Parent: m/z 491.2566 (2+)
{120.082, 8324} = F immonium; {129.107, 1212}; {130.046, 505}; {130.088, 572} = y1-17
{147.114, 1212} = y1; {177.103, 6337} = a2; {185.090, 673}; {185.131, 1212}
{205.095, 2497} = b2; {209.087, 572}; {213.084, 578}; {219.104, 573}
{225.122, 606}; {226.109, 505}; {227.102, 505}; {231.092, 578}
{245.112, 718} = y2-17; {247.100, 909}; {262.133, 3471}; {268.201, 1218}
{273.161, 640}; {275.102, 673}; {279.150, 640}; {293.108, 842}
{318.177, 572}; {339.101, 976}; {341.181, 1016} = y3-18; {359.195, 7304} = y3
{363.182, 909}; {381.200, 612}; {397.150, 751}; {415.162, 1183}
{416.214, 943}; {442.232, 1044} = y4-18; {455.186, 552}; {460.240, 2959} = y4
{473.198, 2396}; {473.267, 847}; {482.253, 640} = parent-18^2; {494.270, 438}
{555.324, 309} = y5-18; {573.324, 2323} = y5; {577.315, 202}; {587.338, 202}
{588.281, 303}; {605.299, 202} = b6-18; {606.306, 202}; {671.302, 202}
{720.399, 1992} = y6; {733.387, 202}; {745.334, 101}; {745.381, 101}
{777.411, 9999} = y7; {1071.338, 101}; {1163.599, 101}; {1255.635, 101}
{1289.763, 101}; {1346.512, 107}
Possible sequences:
- GFGFITPDK [firm]
Molecular formula: C47H68N10O13 | Precursor mass error: +1.9 ppm | Bond coverage: 6 of 8 | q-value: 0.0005 | Precursor neutral mass: 980.499 Da

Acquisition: Recorded for this sample: organism: Physcomitrella patens. enzyme=trypsin. Source instrument: TripleTOF 5600.